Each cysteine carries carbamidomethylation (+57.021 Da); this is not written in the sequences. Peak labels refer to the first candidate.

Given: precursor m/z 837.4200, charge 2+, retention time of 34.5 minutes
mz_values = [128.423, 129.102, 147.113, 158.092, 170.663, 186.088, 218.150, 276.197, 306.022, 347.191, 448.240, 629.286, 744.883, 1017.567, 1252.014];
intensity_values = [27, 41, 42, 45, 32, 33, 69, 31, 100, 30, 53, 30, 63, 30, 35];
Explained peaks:
* 129.102 = y1-H2O+
* 147.113 = y1+
* 158.092 = a2+
* 186.088 = b2+
* 218.150 = y2+
* 347.191 = y3+
* 448.240 = y4+
* 744.883 = y13++
* 1017.567 = y9+
Peptide call: NADQVEKNIVDTEAK, 0.90
Mods: none | Calculated mass: 1672.8268 Da | Precursor error: -0.8 ppm | Share of listed intensity explained: 61% | Bond coverage: 6 of 14 | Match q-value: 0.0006 | Source protein: Periplakin (PPL, O60437) | Residues: 37-51 | Taxon: Homo sapiens | Observed mass: 1672.825 Da | Stretches of unproven order: N1-A2, D3-E6, K7-D11

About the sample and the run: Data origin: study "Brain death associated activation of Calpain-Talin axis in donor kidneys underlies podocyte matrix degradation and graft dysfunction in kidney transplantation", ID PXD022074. Biological source: Homo sapiens. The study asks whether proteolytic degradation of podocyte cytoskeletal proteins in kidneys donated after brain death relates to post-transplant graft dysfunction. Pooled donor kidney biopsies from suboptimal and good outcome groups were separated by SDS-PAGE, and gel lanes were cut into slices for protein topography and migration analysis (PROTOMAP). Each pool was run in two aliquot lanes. Protease used: trypsin. The measurements were made on Q Exactive HF.